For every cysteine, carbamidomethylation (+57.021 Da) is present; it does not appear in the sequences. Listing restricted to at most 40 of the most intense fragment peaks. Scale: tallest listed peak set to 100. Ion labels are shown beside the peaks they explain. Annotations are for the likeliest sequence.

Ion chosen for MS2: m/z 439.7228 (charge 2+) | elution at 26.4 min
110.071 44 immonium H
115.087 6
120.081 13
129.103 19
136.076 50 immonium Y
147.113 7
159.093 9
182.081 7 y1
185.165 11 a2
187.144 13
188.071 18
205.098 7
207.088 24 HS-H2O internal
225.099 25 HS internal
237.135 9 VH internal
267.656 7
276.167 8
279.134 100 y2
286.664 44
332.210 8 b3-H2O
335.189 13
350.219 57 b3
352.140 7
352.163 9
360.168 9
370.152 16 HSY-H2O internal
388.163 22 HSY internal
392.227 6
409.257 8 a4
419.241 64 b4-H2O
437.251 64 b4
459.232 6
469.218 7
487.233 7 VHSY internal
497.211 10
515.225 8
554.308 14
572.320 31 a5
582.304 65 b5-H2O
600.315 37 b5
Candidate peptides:
- LVHSYPY (fairly high)
Chemical formula: C43H59N9O11
Observed mass: 877.431 Da
Cleavage: one end was not made by the enzyme
Order not fixed by the main ion series: L1-H3

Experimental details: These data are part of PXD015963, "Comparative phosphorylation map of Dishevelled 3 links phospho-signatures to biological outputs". Sample organism: Homo sapiens. The sample: strain: HEK293T; material: cells, anti-FLAG immunoprecipitate (DVL3 gel band); genotype: FLAG-DVL3 overexpression; treatment: PLK1 co-expression; extract: unenriched digest. The digestion used trypsin. The measurements used LTQ Orbitrap Elite as the mass spectrometer and HCD for fragmentation.